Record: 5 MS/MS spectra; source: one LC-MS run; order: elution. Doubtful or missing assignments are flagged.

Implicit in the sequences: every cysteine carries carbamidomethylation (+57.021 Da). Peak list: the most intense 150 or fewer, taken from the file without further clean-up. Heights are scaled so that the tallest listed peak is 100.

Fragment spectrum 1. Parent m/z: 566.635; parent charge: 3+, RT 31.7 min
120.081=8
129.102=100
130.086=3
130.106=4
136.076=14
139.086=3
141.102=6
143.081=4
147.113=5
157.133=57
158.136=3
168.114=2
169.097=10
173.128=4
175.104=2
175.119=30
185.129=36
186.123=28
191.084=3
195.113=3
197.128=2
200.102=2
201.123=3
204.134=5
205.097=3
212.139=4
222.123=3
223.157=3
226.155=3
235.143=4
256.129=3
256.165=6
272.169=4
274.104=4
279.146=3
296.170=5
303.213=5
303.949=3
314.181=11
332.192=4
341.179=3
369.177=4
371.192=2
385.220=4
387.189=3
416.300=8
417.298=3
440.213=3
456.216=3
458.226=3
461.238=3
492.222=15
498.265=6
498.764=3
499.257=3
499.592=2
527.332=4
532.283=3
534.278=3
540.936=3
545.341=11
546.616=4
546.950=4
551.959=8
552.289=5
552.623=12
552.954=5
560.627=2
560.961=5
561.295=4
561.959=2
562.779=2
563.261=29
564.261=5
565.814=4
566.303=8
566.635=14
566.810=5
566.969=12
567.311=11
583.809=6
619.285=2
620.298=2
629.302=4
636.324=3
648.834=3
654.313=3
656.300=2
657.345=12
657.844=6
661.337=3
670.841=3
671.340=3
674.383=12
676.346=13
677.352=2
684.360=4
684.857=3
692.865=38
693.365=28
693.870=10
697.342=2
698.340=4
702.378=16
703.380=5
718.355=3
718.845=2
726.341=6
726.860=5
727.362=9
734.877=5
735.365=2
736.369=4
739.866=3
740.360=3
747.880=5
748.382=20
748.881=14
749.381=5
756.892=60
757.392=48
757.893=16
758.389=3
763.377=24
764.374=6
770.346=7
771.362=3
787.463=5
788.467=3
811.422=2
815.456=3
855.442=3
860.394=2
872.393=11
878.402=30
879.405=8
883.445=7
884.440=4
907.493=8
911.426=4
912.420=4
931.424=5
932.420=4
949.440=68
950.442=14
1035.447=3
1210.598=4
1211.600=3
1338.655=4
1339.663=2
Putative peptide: none found

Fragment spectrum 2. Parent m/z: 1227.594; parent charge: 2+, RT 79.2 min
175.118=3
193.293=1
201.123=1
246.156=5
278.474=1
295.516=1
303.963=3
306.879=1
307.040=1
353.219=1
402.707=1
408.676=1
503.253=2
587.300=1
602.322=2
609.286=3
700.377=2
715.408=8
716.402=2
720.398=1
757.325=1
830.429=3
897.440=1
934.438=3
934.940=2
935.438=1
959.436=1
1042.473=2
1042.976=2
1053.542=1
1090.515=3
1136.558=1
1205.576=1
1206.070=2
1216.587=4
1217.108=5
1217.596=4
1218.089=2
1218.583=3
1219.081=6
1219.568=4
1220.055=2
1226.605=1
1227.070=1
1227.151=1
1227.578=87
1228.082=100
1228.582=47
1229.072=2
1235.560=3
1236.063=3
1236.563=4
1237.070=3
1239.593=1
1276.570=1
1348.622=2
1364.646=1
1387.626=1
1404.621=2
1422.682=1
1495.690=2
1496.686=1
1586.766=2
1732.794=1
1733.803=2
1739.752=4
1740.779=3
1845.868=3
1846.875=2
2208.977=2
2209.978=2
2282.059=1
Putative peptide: KLETDISQIQGEMEDIVQEAR and a sodium ion in place of a proton (+21.982 Da), position not fixed by the fragments (prob. 90%)
Peak labels:
y1 175.118
y2 246.156
y4 503.253
y5 602.322
y6 715.408
y7 830.429
y9 1090.515
y10 1219.568
y11 1276.570
y12 1404.621
y15 1732.794
y16 1845.868
b5 609.286
b12 1364.646
b13 1495.690
b15 1739.752
b19 2208.977
y12-NH3 1387.626
parent-NH3++ 1219.081
parent++ 1227.578
internal IS 201.123
parent++ M+1 1228.082
parent++ M+2 1228.582
b13 M+1 1496.686
y15 M+1 1733.803
y16 M+1 1846.875
b19 M+1 2209.978

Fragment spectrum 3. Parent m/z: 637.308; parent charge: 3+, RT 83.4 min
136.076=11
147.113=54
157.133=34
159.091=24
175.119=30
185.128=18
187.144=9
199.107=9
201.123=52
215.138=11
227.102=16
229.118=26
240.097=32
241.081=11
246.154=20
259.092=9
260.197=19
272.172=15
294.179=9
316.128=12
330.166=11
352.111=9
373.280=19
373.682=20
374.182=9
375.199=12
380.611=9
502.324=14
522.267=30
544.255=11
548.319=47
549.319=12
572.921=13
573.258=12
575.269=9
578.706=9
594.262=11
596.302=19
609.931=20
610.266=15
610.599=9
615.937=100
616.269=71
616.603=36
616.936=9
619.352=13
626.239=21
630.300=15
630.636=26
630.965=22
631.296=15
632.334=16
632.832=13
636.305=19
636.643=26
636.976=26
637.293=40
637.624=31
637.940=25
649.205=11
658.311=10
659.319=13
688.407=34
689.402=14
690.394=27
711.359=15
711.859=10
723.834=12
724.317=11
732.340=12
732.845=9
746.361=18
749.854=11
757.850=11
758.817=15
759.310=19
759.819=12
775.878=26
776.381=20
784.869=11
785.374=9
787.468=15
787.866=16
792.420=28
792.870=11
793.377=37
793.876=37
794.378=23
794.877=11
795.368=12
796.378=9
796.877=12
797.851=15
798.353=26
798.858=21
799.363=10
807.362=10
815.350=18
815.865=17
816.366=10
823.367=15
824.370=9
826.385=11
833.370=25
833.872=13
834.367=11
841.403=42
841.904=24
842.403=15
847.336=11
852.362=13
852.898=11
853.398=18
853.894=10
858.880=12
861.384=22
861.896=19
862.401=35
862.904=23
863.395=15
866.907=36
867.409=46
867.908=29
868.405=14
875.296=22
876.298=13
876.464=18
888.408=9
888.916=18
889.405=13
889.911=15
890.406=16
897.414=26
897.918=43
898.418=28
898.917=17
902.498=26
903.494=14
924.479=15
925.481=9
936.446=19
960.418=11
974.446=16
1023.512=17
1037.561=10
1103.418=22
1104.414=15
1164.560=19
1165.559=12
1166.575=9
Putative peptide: no peptide assigned

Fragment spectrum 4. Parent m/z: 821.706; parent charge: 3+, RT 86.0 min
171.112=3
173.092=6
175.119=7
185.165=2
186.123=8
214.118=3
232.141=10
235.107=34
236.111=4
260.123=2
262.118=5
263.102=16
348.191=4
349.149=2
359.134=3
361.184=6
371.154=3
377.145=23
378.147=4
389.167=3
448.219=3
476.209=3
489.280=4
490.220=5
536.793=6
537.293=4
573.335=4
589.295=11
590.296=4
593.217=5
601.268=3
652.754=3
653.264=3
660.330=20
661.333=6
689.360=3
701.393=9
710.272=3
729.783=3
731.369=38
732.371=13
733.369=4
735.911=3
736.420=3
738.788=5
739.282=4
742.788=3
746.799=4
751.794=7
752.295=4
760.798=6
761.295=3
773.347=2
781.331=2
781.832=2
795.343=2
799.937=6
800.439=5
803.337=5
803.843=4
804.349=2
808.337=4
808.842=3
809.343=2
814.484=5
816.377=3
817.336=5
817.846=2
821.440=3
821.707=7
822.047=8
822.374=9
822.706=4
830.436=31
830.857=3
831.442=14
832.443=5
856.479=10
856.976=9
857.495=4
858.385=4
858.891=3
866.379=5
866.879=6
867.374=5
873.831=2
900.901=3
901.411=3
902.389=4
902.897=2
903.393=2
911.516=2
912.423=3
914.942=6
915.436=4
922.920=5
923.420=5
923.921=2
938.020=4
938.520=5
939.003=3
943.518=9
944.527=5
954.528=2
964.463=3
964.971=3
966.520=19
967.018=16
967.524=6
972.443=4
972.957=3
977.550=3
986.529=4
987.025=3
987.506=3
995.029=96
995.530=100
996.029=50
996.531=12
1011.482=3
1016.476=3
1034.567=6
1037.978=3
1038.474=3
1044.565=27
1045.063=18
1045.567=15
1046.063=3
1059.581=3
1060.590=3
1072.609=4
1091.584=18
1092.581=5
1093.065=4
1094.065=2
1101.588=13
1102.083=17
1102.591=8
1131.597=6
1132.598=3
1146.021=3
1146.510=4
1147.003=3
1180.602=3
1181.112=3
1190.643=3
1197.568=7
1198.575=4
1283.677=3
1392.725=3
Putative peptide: TASEMVLADDNFSTIVAAVEEGR, carrying a calcium ion in place of two protons (+37.947 Da) at an undetermined site (prob. 90%)
Peak labels:
y1 175.119
y2 232.141
y3 361.184
y4 490.220
y5 589.295
y6 660.330
y7 731.369
y8 830.436
y9 943.518
y10 1044.565
y11 1131.597
y13 1392.725
y14++ 773.347
y15++ 830.857
y16++ 866.379
y17++ 922.920
y18++ 972.443
y19++ 1037.978
y21++ 1146.021
b2 173.092
b3 260.123
b4 389.167
b4-H2O 371.154
b6-H2O 601.268
parent+++ 821.707
internal NFS 349.149
y5 M+1 590.296
y6 M+1 661.333
y7 M+1 732.371
y7 M+2 733.369
parent+++ M+1 822.047
parent+++ M+2 822.374
parent+++ M+3 822.706
y8 M+1 831.442
y8 M+2 832.443
y16++ M+1 866.879
y16++ M+2 867.374
y17++ M+1 923.420
y17++ M+2 923.921
y9 M+1 944.527
y19++ M+1 1038.474
y10 M+1 1045.567
y11 M+1 1132.598

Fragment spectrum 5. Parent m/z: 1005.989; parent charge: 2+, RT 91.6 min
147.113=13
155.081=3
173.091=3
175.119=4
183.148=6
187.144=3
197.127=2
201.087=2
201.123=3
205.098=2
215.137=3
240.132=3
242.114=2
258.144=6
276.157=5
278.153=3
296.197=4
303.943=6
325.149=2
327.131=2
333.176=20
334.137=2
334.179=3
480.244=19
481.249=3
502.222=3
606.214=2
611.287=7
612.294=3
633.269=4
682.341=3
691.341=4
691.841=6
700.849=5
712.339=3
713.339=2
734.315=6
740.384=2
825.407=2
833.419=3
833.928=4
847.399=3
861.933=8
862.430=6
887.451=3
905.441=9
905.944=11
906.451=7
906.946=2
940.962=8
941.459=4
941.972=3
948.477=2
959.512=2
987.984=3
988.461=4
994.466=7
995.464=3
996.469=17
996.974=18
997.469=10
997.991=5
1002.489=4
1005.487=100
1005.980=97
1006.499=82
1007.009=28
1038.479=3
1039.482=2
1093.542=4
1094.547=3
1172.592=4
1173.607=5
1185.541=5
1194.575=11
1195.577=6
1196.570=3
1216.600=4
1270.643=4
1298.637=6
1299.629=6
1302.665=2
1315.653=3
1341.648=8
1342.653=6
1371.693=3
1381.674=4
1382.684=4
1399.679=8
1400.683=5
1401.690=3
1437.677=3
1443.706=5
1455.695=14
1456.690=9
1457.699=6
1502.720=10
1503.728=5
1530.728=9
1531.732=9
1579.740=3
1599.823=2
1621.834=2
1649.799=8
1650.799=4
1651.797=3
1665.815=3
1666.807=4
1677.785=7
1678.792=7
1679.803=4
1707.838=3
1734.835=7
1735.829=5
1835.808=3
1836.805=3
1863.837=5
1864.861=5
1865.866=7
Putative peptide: none found

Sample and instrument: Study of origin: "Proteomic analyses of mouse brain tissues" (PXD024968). The analysed material came from Mus musculus. The enzyme used for digestion was trypsin. Setup: Q Exactive HF, HCD.